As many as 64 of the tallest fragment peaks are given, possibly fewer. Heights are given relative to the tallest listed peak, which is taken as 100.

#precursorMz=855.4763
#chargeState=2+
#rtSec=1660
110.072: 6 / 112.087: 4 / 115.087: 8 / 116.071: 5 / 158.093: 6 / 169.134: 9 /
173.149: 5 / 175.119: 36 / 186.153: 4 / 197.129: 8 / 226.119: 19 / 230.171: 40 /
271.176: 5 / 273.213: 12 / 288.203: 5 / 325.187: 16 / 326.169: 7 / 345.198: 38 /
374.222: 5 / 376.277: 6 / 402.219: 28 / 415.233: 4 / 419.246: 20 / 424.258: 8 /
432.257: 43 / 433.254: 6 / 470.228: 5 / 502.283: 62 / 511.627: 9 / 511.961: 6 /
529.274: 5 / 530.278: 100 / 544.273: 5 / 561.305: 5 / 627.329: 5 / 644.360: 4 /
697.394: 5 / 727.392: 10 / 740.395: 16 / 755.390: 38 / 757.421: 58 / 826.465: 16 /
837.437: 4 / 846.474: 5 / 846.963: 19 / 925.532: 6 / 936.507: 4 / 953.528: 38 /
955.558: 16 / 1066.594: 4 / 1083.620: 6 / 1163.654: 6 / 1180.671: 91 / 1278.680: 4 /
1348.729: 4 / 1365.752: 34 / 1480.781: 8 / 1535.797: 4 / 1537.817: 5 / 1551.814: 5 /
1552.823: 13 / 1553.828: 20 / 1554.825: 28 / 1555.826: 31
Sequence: [TMT6plex]-DGQPQVVPVEGSLR 0.99
Modified residues: a TMT 6/10/11-plex tag on the N-terminus | Elemental formula: C71[13C]4H125N20[15N]O24 | Share of listed intensity explained: 78% | Cleavages seen: 10 of 13 | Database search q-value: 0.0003 | Residues whose order the peaks leave open: P8-V9, G11-S12
Fragment assignments: 530.278 is b3 | 1180.671 is y11 | 502.283 is a3 | 757.421 is y7 | 432.257 is y4 | 230.171 is tag ion | 953.528 is b7 | 755.390 is b5 | 345.198 is b1 | 175.119 is y1 | 1365.752 is y13 | 402.219 is b2 | 846.963 is p-NH3 2+ | 226.119 is int QP | 955.558 is y9 | 740.395 is y7-NH3 | 325.187 is int PQV | 727.392 is a5 | 169.134 is int VP-CO | 197.129 is int VP | 424.258 is int PQVV | 326.169 is int PVE | 1083.620 is y10 | 158.093 is y1-NH3 | 1163.654 is y11-NH3 | 925.532 is a7 | 374.222 is a2 | 627.329 is b4 | 846.474 is p-H2O 2+ | 561.305 is y5 | 288.203 is y2 | 544.273 is y5-NH3 | 271.176 is y2-NH3 | 470.228 is int PVEGS | 112.087 is imm(R-NH3) | 837.437 is b6-NH3 | 415.233 is y4-NH3 | 1348.729 is y13-NH3 | 936.507 is b7-NH3 | 1066.594 is y10-NH3 | 1278.680 is b10

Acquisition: The sample originates from Homo sapiens. Sample conditions: run type: fraction series; material: synovial tissue; mixed groups: rheumatoid arthritis pools and osteoarthritis pools; extract: high pH reversed-phase peptide fraction. Proteolysis: trypsin. Fragmentation was carried out by HCD, with Q Exactive as the instrument.